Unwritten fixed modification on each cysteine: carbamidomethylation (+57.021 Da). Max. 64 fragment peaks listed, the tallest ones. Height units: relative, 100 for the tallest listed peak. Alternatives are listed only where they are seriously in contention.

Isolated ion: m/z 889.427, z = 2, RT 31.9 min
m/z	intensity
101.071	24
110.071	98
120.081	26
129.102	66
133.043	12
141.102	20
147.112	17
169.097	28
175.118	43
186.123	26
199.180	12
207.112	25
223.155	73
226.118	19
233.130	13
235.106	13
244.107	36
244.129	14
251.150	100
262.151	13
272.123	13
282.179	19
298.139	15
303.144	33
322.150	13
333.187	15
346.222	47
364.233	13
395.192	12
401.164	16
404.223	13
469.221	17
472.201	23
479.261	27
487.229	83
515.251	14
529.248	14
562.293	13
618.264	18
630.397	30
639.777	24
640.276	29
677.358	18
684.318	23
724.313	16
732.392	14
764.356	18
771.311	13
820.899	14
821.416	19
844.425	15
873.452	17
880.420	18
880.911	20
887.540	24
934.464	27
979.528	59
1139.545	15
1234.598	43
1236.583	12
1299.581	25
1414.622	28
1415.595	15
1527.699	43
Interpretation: HLLDCCPHDILAGTR, probability 0.99
Formula: C74H120N24O23S2 | Intensity explained: 42% | Bond coverage: 9 of 14
Labelled peaks:
* 110.071 = immonium H
* 133.043 = immonium C(cam)
* 175.118 = y1
* 223.155 = a2
* 251.150 = b2
* 333.187 = y3
* 346.222 = b3-H2O
* 364.233 = b3
* 404.223 = y4
* 479.261 = b4
* 630.397 = y6
* 764.356 = y13++
* 820.899 = y14++
* 880.420 = precursor-H2O++
* 880.911 = precursor-NH3++
* 979.528 = y9
* 1299.581 = y11
* 1414.622 = y12
* 1527.699 = y13

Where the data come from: In terms of species, the sample is from Homo sapiens. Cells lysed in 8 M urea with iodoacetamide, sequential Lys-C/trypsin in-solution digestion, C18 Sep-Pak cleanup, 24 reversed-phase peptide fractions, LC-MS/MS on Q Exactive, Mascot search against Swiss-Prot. Conditions of this sample: run type: fraction series; strain: HCCLM3; material: cells; health: hepatocellular carcinoma; method: Q Exactive, data-dependent LC-MS/MS. Method used for fragmentation: HCD.